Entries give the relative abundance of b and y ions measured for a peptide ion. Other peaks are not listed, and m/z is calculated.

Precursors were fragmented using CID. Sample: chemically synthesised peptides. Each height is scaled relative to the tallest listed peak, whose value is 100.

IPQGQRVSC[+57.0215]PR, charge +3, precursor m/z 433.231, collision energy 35
136.5895  1 y2^2; 175.1190  2 y1; 211.1441  4 b2; 260.1208  1 y4^2; 272.1717  13 y2;
339.2027  2 b3; 340.6956  80 b6^2; 387.7056  1 y6^2; 390.2298  9 b7^2; 451.7349  1 y7^2;
480.2456  23 y8^2; 513.7611  13 b9^2; 519.2344  2 y4; 524.2827  2 b5; 544.2749  66 y9^2;
562.2875  1 b10^2; 592.8013  100 y10^2; 618.3028  1 y5; 680.3839  1 b6

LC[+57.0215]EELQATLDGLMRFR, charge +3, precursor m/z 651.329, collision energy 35
274.1220  6 b2; 305.1681  1 y4^2; 322.1874  1 y2; 361.7101  1 y5^2; 390.2209  4 y6^2;
403.1646  2 b3; 447.7343  1 y7^2; 504.2764  1 y8^2; 532.2072  2 b4; 554.8002  3 y9^2;
590.3188  6 y10^2; 609.3290  1 y4; 645.2913  2 b5; 654.3481  1 y11^2; 710.8901  12 y12^2;
722.4130  1 y5; 773.3498  1 b6; 775.4114  18 y13^2; 779.4345  3 y6; 815.9000  1 b14^2;
839.9327  100 y14^2; 844.3869  1 b7; 889.4342  1 b15^2; 894.4614  1 y7; 919.9480  19 y15^2;
945.4346  1 b8; 1058.5187  1 b9; 1173.5457  1 b10; 1179.6302  1 y10; 1343.6511  1 b12;
1474.6917  1 b13

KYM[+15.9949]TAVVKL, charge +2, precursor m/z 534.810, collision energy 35
229.6705  1 y4^2; 260.1969  23 y2; 292.1656  1 b2; 306.1465  1 b5^2; 315.7129  1 y6^2;
355.6807  1 b6^2; 359.2653  11 y3; 405.2149  1 b7^2; 439.2010  2 b3; 458.3337  2 y4;
469.2624  2 b8^2; 470.7622  2 y8^2; 529.3708  1 y5; 540.2487  1 b4; 611.2858  3 b5;
630.4185  4 y6; 710.3542  30 b6; 777.4539  6 y7; 809.4226  100 b7; 937.5176  5 b8;
940.5172  22 y8

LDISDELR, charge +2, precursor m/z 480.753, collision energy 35
175.1190  3 y1; 229.1183  35 b2; 288.2030  7 y2; 342.2024  17 b3; 366.6980  23 y6^2;
417.2456  7 y3; 424.2114  1 y7^2; 429.2344  8 b4; 532.2725  24 y4; 544.2613  4 b5;
619.3046  87 y5; 673.3039  3 b6; 732.3887  100 y6; 786.3880  3 b7; 847.4156  12 y7

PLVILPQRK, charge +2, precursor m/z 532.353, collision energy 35
211.1441  56 b2; 264.6663  1 y4^2; 303.2139  5 y2; 310.2125  70 b3; 321.2083  5 y5^2;
377.7503  3 y6^2; 423.2966  72 b4; 427.2845  78 y7^2; 431.2725  7 y3; 459.3002  7 b8^2;
483.8266  21 y8^2; 528.3253  40 y4; 536.3807  2 b5; 633.4334  3 b6; 641.4093  91 y5;
754.4934  100 y6; 761.4920  3 b7; 853.5618  58 y7; 917.5931  5 b8; 966.6459  4 y8

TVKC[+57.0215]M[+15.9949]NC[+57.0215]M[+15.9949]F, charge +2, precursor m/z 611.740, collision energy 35
201.1234  13 b2; 245.1281  1 b4^2; 313.1216  10 y2; 329.2183  8 b3; 375.6673  1 b6^2;
473.1523  16 y3; 489.2490  7 b4; 511.6818  29 y7^2; 529.2003  35 b8^2; 561.2159  6 y8^2;
587.1953  19 y4; 636.2844  14 b5; 734.2307  4 y5; 750.3273  14 b6; 894.2613  79 y6;
910.3580  14 b7; 1022.3563  100 y7; 1057.3933  1 b8; 1121.4247  1 y8

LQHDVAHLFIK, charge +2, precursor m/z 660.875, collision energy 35
242.1499  4 b2; 260.1969  3 y2; 329.2078  1 y5^2; 364.7263  1 y6^2; 379.2088  6 b3;
401.2037  1 b7^2; 407.2653  7 y3; 414.2605  1 y7^2; 457.7458  4 b8^2; 471.7740  1 y8^2;
494.2358  5 b4; 520.3494  6 y4; 531.2800  17 b9^2; 540.3035  100 y9^2; 587.8220  14 b10^2;
593.3042  8 b5; 604.3328  4 y10^2; 664.3413  1 b6; 728.4454  15 y6; 801.4002  6 b7;
827.5138  15 y7; 914.4843  7 b8; 942.5407  21 y8; 1061.5527  11 b9; 1079.5996  27 y9;
1174.6367  9 b10; 1207.6582  1 y10

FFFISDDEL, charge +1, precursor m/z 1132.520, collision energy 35
376.1714  1 y3; 442.2125  35 b3; 491.1984  2 y4; 555.2966  12 b4; 578.2304  27 y5;
642.3286  5 b5; 691.3145  20 y6; 757.3555  18 b6; 838.3829  29 y7; 872.3825  39 b7;
985.4513  1 y8; 1001.4251  100 b8

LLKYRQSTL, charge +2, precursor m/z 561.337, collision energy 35
227.1754  6 b2; 233.1496  4 y2; 320.1816  1 y3; 337.7210  1 b5^2; 355.2704  2 b3;
384.2060  1 y6^2; 401.7503  2 b6^2; 445.2664  4 b7^2; 448.2402  100 y4; 448.2534  100 y7^2;
495.7902  48 b8^2; 504.7955  49 y8^2; 518.3337  6 b4; 604.3413  14 y5; 674.4348  4 b5;
767.4046  43 y6; 802.4934  2 b6; 889.5254  3 b7; 895.4996  29 y7; 990.5731  3 b8;
1008.5837  2 y8